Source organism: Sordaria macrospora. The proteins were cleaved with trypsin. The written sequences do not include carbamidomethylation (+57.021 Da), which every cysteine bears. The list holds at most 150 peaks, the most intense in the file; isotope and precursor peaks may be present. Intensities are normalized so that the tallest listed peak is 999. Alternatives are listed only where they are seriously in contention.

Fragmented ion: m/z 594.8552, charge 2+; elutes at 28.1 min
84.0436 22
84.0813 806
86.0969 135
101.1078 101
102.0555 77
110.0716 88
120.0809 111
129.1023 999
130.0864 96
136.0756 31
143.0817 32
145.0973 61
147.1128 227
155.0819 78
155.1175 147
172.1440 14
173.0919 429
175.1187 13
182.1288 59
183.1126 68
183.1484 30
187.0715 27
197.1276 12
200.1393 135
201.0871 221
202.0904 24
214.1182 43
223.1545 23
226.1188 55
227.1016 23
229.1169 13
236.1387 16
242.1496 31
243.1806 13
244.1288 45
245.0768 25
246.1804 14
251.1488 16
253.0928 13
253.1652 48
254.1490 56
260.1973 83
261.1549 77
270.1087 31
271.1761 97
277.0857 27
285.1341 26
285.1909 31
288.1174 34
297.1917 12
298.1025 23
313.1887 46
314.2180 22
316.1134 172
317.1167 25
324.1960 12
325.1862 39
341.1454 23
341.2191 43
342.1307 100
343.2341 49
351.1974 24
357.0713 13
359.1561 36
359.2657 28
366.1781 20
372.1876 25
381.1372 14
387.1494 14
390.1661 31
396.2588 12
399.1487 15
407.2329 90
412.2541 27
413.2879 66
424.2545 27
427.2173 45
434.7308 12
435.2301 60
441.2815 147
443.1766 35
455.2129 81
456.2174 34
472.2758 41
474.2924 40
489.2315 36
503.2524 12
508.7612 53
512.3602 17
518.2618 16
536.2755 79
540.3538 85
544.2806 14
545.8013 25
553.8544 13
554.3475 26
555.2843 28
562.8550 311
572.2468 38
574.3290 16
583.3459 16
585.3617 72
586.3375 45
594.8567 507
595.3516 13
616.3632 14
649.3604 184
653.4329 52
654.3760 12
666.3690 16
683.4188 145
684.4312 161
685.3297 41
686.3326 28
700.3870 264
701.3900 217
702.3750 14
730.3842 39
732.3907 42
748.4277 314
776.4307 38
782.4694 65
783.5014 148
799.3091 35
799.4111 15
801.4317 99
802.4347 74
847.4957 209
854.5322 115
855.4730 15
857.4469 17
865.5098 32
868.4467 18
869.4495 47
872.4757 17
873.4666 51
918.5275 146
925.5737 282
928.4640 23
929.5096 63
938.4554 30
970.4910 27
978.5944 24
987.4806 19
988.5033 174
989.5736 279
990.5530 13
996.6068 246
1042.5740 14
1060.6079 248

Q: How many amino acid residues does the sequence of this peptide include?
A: It has 11 residues.

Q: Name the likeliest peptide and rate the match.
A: KAAAVVLEM[+15.9949]IK
Reliability: confident, 99%
Alternatives: none close

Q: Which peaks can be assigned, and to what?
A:
y1-H2O: 129.1023
imm(K-NH3): 84.0813
parent++: 594.8567
y6: 748.4277
parent-CH4SO++: 562.8550
y9-CH4SO: 925.5737
y9: 989.5736
y10: 1060.6079
y10-CH4SO: 996.6068
y1: 147.1128
y7: 847.4957
y5: 649.3604
y6-CH4SO: 684.4312
y7-CH4SO: 783.5014
b5: 441.2815
y8: 918.5275
imm(L/I): 86.0969
b2: 200.1393
y8-CH4SO: 854.5322
a1: 101.1078
b3: 271.1761
y1-NH3: 130.0864
y3: 407.2329
b6: 540.3538
y2: 260.1973
y4: 536.2755
imm(E): 102.0555
y5-CH4SO: 585.3617
b2-NH3: 183.1126
a5: 413.2879
b8: 782.4694
b9: 929.5096
b2-H2O: 182.1288
b3-NH3: 254.1490
b7: 653.4329
y3-CH4SO: 343.2341
b3-H2O: 253.1652
AAAV internal: 313.1887
parent-NH3++: 586.3375
AAVV internal: 341.2191
AAA internal: 214.1182
y4-CH4SO: 472.2758
y5++: 325.1862
b9-CH4SO: 865.5098
AAV internal: 242.1496
y7++: 424.2545
b10-CH4SO: 978.5944
imm(E-H2O): 84.0436
y4-H2O: 518.2618
a2: 172.1440
a3: 243.1806
LEM[+15.9949]I internal: 503.2524
Likely interfering peptide: AEDATPEDIVK [z=2] - b2 201.0871, y2 246.1804, b3 316.1134, y3 359.2657, b4 387.1494, y4 474.2924, y6 700.3870, y7 801.4317, y8 872.4757